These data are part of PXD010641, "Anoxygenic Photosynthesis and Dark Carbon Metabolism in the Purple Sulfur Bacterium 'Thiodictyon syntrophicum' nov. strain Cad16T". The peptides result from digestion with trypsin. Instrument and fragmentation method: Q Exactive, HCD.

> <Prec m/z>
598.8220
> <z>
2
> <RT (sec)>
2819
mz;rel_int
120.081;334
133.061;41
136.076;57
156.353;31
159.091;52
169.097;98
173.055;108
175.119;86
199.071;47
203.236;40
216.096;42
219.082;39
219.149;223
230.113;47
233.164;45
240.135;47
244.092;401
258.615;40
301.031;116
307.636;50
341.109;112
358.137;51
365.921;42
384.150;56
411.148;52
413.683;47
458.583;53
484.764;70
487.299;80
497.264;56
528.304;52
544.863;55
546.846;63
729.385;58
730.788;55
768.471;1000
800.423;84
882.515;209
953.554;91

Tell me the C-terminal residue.
The residue is arginine (R).

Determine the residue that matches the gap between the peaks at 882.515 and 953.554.
The gap is 71.039, which matches alanine (A), residue mass 71.037.

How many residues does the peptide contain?
12 residues long.

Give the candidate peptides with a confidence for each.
{"DGAANPALAQLR": 0.99}

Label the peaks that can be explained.
175.119 y1+ +R; 487.299 y4+ +AQL; 768.471 y7+ +PAL; 882.515 y8+ +N; 953.554 y9+ +A; 173.055 b2+ +DG; 244.092 b3+ +A; 216.096 a3+; 169.097 internal PA

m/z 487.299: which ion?
m/z 487.299 represents y4+, namely the last 4 residues (AQLR), charge 1+.

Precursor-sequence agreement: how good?
The calculated value is m/z 598.8227, and the resulting error is -1.2 ppm.

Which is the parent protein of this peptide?
AAA-ATPase-like domain-containing protein (THSYN_04655, A0A2K8U401), residues 493 to 504.

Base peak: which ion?
The peak at m/z 768.471 comes from y7+, that is, the last 7 residues (PALAQLR), charge 1+.